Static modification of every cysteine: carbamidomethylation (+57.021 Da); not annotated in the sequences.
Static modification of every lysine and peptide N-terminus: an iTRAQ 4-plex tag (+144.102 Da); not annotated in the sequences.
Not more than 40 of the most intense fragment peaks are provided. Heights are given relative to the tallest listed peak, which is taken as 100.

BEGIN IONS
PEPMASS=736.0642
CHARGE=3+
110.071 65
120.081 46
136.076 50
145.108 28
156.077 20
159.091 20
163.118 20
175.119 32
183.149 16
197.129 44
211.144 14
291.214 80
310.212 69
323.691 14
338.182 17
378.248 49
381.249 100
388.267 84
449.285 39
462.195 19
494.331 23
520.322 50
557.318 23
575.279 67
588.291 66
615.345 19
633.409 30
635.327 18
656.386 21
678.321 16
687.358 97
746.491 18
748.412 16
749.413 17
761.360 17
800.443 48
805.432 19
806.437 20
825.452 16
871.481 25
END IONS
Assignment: WADAVIAAGGDGTMLLAASK (confidence 99%)
PTMs: only the fixed ones | Elemental formula: C92[13C]6H160N24[15N]2O29S | Intensity explained: 38% | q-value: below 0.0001 | Species: Mus musculus | Stretches of unproven order: W1-A4, A8-M14
Assigned peaks: cleaved tag at 145.108 | W immonium at 159.091 | y1+ at 291.214 | y2+ at 378.248 | y3+ at 449.285 | y4+ at 520.322 | b4+ at 588.291 | y5+ at 633.409 | b5+ at 687.358 | y6+ at 746.491 | b6+ at 800.443 | b7+ at 871.481

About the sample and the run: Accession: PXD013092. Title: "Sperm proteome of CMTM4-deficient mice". Material from Mus musculus was analysed. Conditions of this sample: material: sperm; itraq mix: Cmtm4 knockout and wild type. Proteins were proteolysed with trypsin. The experiment used Q Exactive as its mass spectrometer.